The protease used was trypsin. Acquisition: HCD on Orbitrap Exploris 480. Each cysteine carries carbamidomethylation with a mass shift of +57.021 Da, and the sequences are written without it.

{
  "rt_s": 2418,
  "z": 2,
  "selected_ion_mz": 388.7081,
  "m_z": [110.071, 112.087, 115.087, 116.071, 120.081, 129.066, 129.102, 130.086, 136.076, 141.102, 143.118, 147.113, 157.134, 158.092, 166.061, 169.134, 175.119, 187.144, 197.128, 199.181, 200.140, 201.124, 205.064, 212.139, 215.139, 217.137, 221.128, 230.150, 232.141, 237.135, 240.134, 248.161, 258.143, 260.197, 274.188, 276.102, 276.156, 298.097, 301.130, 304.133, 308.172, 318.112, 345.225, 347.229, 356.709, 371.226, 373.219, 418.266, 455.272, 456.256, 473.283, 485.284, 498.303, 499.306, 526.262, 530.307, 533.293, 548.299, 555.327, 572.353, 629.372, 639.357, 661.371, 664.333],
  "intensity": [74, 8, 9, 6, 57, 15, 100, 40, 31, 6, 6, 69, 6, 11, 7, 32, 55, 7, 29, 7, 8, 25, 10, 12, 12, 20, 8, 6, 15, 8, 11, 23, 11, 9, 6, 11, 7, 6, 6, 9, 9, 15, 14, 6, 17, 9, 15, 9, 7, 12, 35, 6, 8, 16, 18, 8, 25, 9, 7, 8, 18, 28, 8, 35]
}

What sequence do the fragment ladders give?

Precursor m/z = 388.7081, charge = 2+, neutral mass = 775.402 Da.

y series, C-terminal residue first, counted from water plus a proton (19.018):
y1 175.119: +156.101 = R
y2 232.141: +57.022 = G
y3 345.225: +113.084 = L/I
y4 473.283: +128.058 = Q
y5 572.353: +99.070 = V
y6 629.372: +57.019 = G
From the last y ion up to MH+: 147.04 = M(+15.99)

The b ions, taken from the N-terminus, build up from a proton (1.007):
b2 205.064: +204.057 = a gap that could be G + M(+15.99)
b3 304.133: +99.069 = V

Assigned peptide M[Oxidation]GVQLGR, theoretical mass 775.401 Da. Note that the steps do not separate L from I.

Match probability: 99%
Assigned peaks: 175.119 (y1); 473.283 (y4); 629.372 (y6); 356.709 (precursor-CH4SO^2+); 232.141 (y2); 345.225 (y3); 456.256 (y4-NH3); 240.134 (b3-CH4SO); 158.092 (y1-NH3); 205.064 (b2); 304.133 (b3); 112.087 (R-NH3 immonium); 572.353 (y5); 455.272 (y4-H2O); 555.327 (y5-NH3)